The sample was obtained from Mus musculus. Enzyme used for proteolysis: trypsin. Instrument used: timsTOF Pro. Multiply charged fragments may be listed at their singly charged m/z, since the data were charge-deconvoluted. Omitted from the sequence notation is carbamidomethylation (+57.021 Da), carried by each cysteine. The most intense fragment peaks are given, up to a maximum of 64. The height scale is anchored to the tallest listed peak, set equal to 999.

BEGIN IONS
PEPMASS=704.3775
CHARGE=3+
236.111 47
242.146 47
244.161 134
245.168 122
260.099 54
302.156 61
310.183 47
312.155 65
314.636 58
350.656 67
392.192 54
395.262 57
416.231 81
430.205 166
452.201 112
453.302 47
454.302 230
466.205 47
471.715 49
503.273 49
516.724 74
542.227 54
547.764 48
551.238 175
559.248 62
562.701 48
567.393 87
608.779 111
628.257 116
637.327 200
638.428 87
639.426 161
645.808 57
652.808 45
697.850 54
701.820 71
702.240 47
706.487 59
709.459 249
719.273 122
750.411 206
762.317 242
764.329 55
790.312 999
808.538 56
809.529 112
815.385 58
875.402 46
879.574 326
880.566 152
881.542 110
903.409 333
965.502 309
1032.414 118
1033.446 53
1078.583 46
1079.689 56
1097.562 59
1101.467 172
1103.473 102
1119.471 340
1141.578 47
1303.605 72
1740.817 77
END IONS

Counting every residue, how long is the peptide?
Number of residues: 20.

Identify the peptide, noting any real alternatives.
RGTDECAIESIAVAAIPIPK
Chance of being right: 99%

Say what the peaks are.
{"b4": 430.205, "b8++": 452.201, "y4": 454.302, "b9++": 516.724, "b5-NH3": 542.227, "b10-H2O++": 551.238, "b5": 559.248, "y5": 567.393, "y6": 638.428, "b6-NH3": 702.240, "y7": 709.459, "b6": 719.273, "a7": 762.317, "b7": 790.312, "y8": 808.538, "a8": 875.402, "y9": 879.574, "b8": 903.409, "y11": 1079.689, "b10-H2O": 1101.467, "b10": 1119.471, "b12": 1303.605}

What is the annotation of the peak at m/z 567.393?
It is y5 at m/z 567.393: the last 5 residues (IPIPK), charge 1+.

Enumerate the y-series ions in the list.
y4, y5, y6, y7, y8, y9 and y11.

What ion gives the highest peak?
The signal at m/z 790.312 is annotated b7: the first 7 residues (RGTDECA), charge 1+.